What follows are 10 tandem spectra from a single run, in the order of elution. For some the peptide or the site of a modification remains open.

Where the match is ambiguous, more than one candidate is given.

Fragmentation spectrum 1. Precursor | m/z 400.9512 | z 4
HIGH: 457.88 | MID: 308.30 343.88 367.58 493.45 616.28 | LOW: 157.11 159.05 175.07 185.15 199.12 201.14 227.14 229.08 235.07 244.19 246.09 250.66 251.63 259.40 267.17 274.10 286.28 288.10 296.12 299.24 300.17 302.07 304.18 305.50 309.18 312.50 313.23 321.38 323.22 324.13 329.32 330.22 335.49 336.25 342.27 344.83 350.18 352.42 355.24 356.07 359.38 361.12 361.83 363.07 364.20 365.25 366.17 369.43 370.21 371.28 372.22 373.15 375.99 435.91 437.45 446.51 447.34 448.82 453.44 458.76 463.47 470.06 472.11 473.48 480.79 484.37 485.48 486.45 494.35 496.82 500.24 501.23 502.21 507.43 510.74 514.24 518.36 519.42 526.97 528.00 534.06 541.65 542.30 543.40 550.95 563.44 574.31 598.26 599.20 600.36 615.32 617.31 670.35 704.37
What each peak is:
244.19 → y2
274.10 → b2
308.30 → y5(2+)
343.88 → y6(2+)
367.58 → y10(3+)
457.88 → y8(2+)
493.45 → y9(2+)
501.23 → b4
550.95 → y10(2+)
615.32 → y5
616.28 → b5
617.31 → b5 isotope
Interpretation: C[Carbamidomethyl]LLNN[Deamidated]ADLAPHHPK (prob. 60%) or C[Carbamidomethyl]LLN[Deamidated]NADLAPHHPK (prob. 35%)
Too few site-determining ions to place the modification firmly.

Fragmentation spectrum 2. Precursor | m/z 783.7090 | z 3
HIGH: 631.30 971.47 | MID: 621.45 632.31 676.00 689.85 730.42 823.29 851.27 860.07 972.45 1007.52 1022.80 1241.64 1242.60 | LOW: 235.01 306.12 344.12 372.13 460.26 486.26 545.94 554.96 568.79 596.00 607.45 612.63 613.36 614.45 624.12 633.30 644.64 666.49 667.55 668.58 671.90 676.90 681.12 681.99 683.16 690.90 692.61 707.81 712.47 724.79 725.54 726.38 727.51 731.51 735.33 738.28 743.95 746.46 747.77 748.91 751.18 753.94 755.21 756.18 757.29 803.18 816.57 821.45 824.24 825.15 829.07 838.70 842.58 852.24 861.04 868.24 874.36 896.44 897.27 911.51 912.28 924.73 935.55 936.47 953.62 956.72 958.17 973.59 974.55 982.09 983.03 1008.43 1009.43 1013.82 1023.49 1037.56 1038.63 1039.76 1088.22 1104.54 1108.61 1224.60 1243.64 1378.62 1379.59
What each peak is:
306.12 → y2
554.96 → y9(2+)
621.45 → b11(2+)
631.30 → y5
632.31 → y5 isotope
671.90 → y11(2+)
689.85 → b12(2+)
730.42 → y19(3+)
746.46 → y6
823.29 → b7
824.24 → b7 isotope
860.07 → b15(2+)
874.36 → y7
936.47 → b8
971.47 → y8
972.45 → y8 isotope
982.09 → y17(2+)
1007.52 → b9
1008.43 → b9 isotope
1022.80 → b18(2+)
1038.63 → y18(2+)
1104.54 → b10
1108.61 → y9
1241.64 → b11
1242.60 → b11 isotope
1378.62 → b12
1379.59 → b12 isotope
Interpretation: C[Carbamidomethyl]LLNNADLAPHHPKDPVEMR and a sodium ion in place of a proton (+21.982 Da), position not fixed by the fragments (prob. 90%)

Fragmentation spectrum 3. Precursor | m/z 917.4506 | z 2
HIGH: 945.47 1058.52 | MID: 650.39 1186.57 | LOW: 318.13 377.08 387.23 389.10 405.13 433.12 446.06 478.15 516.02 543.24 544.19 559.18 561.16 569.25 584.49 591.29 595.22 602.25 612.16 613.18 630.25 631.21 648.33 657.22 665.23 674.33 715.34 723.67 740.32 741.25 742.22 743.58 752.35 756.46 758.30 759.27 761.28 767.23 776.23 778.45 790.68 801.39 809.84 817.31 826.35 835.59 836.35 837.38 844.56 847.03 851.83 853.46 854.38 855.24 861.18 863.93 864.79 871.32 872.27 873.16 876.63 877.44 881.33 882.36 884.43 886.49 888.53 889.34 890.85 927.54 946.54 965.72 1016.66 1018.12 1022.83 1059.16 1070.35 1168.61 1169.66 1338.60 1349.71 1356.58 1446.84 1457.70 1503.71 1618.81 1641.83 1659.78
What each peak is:
377.08 → y3
478.15 → y4
630.25 → b6-H2O
648.33 → b6
723.67 → y12(2+)
752.35 → y13(2+)
758.30 → b7-H2O
776.23 → b7
809.84 → y14(2+)
871.32 → b8-H2O
889.34 → b8
945.47 → y8
946.54 → y8 isotope
1058.52 → y9
1169.66 → y10-NH3
1186.57 → y10
1349.71 → y11
1356.58 → b12
1446.84 → y12
1503.71 → y13
1618.81 → y14
Interpretation: SQDGPYQIKED[Dehydrated]ITTTR (prob. 45%) or SQDGPYQIKE[Dehydrated]DITTTR (prob. 30%) or something unlisted (prob. 25%)
Too few site-determining ions to place the modification firmly.

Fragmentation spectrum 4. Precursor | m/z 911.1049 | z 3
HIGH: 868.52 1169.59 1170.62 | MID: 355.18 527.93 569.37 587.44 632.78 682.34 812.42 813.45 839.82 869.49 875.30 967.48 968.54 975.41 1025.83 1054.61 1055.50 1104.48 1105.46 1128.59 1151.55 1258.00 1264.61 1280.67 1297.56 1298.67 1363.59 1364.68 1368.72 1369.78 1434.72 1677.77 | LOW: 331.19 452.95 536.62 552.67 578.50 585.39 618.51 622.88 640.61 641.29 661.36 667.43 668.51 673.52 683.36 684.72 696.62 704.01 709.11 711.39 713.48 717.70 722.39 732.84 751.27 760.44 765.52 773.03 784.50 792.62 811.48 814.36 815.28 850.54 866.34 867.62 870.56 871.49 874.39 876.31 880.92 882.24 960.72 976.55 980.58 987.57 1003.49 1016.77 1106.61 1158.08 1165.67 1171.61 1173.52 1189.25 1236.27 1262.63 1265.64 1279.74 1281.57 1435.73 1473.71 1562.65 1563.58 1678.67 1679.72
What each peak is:
355.18 → y3 or b3
527.93 → y10(2+)
552.67 → b9(2+)
569.37 → y5
585.39 → y11(2+)
632.78 → b10(2+)
682.34 → y6
683.36 → y6 isotope
713.48 → b6
773.03 → b13-H2O(2+)
811.48 → y7
812.42 → b7
813.45 → b7 isotope
839.82 → b14(2+)
850.54 → y8-H2O
868.52 → y8
869.49 → y8 isotope
960.72 → y17(2+) or b17(2+)
967.48 → y9
968.54 → y9 isotope
975.41 → b8
976.55 → b8 isotope
1054.61 → y10
1055.50 → y10 isotope
1104.48 → b9
1105.46 → b9 isotope
1169.59 → y11
1170.62 → y11 isotope
1264.61 → b10
1265.64 → b10 isotope
1279.74 → y12-H2O
1280.67 → y12-NH3
1281.57 → y12-NH3 isotope
1363.59 → b11
1364.68 → b11 isotope
1368.72 → y13
1369.78 → y13 isotope
1434.72 → b12
1435.73 → b12 isotope
1562.65 → b13
1563.58 → b13 isotope
1677.77 → b14
1678.67 → b14 isotope
Interpretation: TPRDENVYEC[Carbamidomethyl]VAQN[Deamidated]SVGEITIHAK (prob. 98%)
Monoisotopic mass: 2730.2919 Da; Precursor mass error: +0.4 ppm; Protein match: Receptor-type tyrosine-protein phosphatase S (Ptprs, B0V2N1); Protein's organism: Mus musculus

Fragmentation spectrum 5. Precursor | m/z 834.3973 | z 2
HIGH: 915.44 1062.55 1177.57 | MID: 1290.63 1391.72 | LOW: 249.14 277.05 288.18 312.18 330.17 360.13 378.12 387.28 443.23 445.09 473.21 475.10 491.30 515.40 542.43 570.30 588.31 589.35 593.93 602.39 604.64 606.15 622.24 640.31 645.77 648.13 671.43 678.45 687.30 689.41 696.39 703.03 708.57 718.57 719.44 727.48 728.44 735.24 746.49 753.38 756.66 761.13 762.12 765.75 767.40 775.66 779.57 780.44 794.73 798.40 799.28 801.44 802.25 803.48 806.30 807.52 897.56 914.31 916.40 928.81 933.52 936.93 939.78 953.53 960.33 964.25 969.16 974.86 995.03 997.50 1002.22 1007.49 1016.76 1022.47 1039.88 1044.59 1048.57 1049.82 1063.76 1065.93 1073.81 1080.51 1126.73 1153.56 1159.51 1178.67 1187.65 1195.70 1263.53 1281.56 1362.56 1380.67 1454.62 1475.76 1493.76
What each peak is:
249.14 → a2
277.05 → b2
288.18 → y2
360.13 → b3-H2O
378.12 → b3
387.28 → y3
473.21 → b4-H2O
491.30 → b4
515.40 → y5
588.31 → b5-H2O
602.39 → y6
606.15 → b5
687.30 → y13-H2O(2+)
689.41 → y7
696.39 → y13(2+)
735.24 → b6-H2O
753.38 → b6
801.44 → y8-NH3
915.44 → y9
916.40 → y9 isotope
1048.57 → b9-H2O
1062.55 → y10
1153.56 → b10
1159.51 → y11-H2O
1177.57 → y11
1178.67 → y11 isotope
1263.53 → b12-H2O
1281.56 → b12
1290.63 → y12
1362.56 → b13-H2O
1380.67 → b13
1391.72 → y13
1493.76 → b14
Interpretation: FETIDFD[Dehydrated]ESSGAVLR (prob. 50%) or FETIDFDES[Dehydrated]SGAVLR (prob. 25%) or FETIDFDE[Dehydrated]SSGAVLR (prob. 10%)
Too few site-determining ions to place the modification firmly.

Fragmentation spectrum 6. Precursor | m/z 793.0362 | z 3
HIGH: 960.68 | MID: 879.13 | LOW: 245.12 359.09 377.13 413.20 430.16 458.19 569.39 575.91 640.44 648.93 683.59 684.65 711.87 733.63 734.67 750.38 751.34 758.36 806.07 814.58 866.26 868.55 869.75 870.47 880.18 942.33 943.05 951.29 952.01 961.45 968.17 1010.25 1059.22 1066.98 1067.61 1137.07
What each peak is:
245.12 → b2
359.09 → b3
430.16 → a4
458.19 → b4
640.44 → y12-H2O(2+)
734.67 → y14(2+)
750.38 → b6
751.34 → b6 isotope
814.58 → y15(2+)
868.55 → y8
879.13 → y16(2+)
960.68 → y17(2+)
1010.25 → y18(2+)
1066.98 → y19(2+)
Interpretation: DENVYEC[Carbamidomethyl]VAQN[Deamidated]SVGEITIHAK (prob. 55%) or DENVYEC[Carbamidomethyl]VAQ[Deamidated]NSVGEITIHAK (prob. 35%)
Too few site-determining ions to place the modification firmly.
Protein match: Receptor-type tyrosine-protein phosphatase S (Ptprs, B0V2N1); Protein's organism: Mus musculus

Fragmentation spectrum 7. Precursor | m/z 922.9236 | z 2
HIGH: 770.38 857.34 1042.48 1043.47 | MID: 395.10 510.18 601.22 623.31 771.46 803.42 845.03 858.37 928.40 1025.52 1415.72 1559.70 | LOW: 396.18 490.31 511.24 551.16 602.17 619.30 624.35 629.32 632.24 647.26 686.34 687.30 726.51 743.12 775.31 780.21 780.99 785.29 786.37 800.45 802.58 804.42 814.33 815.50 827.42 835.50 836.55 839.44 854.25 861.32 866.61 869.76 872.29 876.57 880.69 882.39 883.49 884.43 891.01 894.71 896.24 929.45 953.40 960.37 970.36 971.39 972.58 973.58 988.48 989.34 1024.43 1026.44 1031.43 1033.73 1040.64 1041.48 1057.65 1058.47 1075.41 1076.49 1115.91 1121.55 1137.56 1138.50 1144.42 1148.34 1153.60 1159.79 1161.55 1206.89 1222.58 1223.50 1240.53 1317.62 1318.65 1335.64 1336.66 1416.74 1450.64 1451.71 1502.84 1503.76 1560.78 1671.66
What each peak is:
395.10 → y3
396.18 → y3 isotope
510.18 → y4
511.24 → y4 isotope
623.31 → y5
624.35 → y5 isotope
770.38 → y6
771.46 → y6 isotope
775.31 → a8
785.29 → b8-H2O
803.42 → b8
804.42 → b8 isotope
839.44 → y7-H2O
845.03 → y15(2+)
857.34 → y7
858.37 → y7 isotope
928.40 → y8
929.45 → y8 isotope
970.36 → b10-H2O
971.39 → b10-NH3
988.48 → b10
1024.43 → y9-H2O
1025.52 → y9-NH3
1026.44 → y9-NH3 isotope
1042.48 → y9
1043.47 → y9 isotope
1058.47 → b11-NH3
1075.41 → b11
1137.56 → y10-H2O
1222.58 → b12
1317.62 → b13-H2O
1318.65 → y11
1335.64 → b13
1336.66 → b13 isotope
1415.72 → y12
1416.74 → y12 isotope
1450.64 → b14
1451.71 → b14 isotope
1559.70 → y14
1560.78 → y14 isotope
1671.66 → y15-NH3
Interpretation: GVEGSD[Dehydrated]YINASFIDGYR (prob. 55%) or GVEGS[Dehydrated]DYINASFIDGYR (prob. 15%) or GVEGS[Dehydrated]DYINASFLDGYR (prob. 15%) or something unlisted (prob. 15%)

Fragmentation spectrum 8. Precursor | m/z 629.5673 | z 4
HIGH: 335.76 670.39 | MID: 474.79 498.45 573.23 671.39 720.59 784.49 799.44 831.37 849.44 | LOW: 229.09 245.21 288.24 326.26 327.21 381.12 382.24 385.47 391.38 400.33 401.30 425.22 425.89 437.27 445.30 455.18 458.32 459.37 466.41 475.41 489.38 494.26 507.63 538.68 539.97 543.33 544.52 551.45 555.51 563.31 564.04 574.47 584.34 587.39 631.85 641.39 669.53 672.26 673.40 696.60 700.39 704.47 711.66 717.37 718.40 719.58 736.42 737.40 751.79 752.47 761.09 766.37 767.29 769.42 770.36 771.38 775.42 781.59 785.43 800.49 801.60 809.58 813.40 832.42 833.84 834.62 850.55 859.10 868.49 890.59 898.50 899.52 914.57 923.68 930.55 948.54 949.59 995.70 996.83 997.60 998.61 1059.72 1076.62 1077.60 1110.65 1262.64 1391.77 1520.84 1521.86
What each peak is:
245.21 → b2
288.24 → y2
335.76 → y6(2+)
400.33 → y7(2+)
458.32 → y4
459.37 → y4 isotope
474.79 → b9(2+)
498.45 → y9(2+)
573.23 → y5
587.39 → b6-H2O
631.85 → b11(2+)
670.39 → y6
671.39 → y6 isotope
718.40 → b7-H2O
719.58 → b7-H2O isotope
720.59 → y12(2+)
736.42 → b7
737.40 → b7 isotope
761.09 → b13(2+)
784.49 → y13(2+)
799.44 → y7
800.49 → y7 isotope
831.37 → b8-H2O
832.42 → b8-H2O isotope
833.84 → y14(2+)
849.44 → b8
850.55 → b8 isotope
859.10 → b15(2+)
890.59 → y15(2+)
898.50 → y8
899.52 → y8 isotope
930.55 → b9-H2O
948.54 → b9
949.59 → b9 isotope
995.70 → y9
996.83 → y9 isotope
997.60 → y17-H2O(2+)
1076.62 → b10
1077.60 → b10 isotope
1262.64 → b11
1391.77 → b12
1520.84 → b13
1521.86 → b13 isotope
Interpretation: MLSATTMIVQWEEPVEPN[Deamidated]GLIR (prob. 98%)
Monoisotopic mass: 2514.2498 Da; Precursor mass error: -3.9 ppm

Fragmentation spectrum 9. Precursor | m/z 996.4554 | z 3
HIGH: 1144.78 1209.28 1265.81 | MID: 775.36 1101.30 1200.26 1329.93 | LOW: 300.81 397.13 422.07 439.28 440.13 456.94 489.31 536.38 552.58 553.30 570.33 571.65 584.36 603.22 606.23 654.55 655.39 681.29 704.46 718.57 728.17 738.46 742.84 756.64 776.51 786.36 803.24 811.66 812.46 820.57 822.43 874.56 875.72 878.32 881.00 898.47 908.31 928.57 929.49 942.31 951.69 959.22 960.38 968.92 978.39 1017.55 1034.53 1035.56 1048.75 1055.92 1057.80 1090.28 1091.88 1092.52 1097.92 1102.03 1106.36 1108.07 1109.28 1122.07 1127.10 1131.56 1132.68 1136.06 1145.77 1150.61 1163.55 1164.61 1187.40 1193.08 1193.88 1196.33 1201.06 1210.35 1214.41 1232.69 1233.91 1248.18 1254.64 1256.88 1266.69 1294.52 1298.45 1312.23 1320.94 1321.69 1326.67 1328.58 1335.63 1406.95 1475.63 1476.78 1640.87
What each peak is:
489.31 → y5
553.30 → b6-NH3
570.33 → b6
603.22 → y6
704.46 → y7
756.64 → y14(2+)
775.36 → y8
776.51 → y8 isotope
786.36 → b8
811.66 → y15-H2O(2+)
820.57 → y15(2+)
874.56 → y9
875.72 → y9 isotope
878.32 → y16(2+)
881.00 → y24-H2O(3+)
928.57 → y17(2+)
1034.53 → y10
1035.56 → y10 isotope
1057.80 → y19(2+)
1101.30 → y20(2+)
1131.56 → b11
1144.78 → y21(2+)
1163.55 → y11
1164.61 → y11 isotope
1200.26 → y22-H2O(2+)
1209.28 → y22(2+)
1232.69 → b12
1265.81 → y23(2+)
1320.94 → y24-H2O(2+) or y24-NH3(2+)
1326.67 → y12
1328.58 → b25(2+)
1329.93 → y24(2+)
1475.63 → b14
1476.78 → b14 isotope
Interpretation: SGALQIESSEETDQGKYEC[Carbamidomethyl]VATNSAGVR via the M+1 peak (prob. 60%) or SGALQIESSEETDQ[Deamidated]GKYEC[Carbamidomethyl]VATNSAGVR (prob. 25%) or something unlisted (prob. 15%)

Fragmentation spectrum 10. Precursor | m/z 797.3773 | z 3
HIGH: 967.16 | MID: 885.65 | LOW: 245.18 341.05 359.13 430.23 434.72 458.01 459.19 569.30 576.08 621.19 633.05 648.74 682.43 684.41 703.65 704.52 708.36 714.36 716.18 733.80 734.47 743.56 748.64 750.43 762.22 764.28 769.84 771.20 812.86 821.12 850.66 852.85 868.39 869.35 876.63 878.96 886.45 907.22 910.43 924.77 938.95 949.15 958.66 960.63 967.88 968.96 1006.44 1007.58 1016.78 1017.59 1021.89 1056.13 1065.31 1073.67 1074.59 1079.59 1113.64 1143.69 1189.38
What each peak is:
359.13 → b3
430.23 → a4
458.01 → b4
459.19 → b4 isotope
648.74 → y12(2+)
682.43 → y6
684.41 → y13(2+)
733.80 → y14(2+)
821.12 → y15(2+)
868.39 → y8
869.35 → y8 isotope
876.63 → y16-H2O(2+)
885.65 → y16(2+)
967.16 → y17(2+)
1016.78 → y18(2+)
1073.67 → y19(2+)
Interpretation: DENVYEC[Propionamide]VAQNSVGEITIHAK (prob. 75%) or something unlisted (prob. 25%)

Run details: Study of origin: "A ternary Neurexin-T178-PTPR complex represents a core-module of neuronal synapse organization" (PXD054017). Species in the dataset: Mus musculus and Rattus norvegicus. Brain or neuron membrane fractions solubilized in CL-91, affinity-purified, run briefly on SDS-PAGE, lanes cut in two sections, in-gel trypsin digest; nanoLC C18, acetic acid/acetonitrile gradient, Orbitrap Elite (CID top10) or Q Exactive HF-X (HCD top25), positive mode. Sample details: material: brain membrane fraction; treatment: affinity purification with anti-PTPRS; method: Orbitrap Elite, CID top10. The sample was digested using trypsin. MS2 fragmentation method: CID. Fragment tolerance: 0.5 m/z.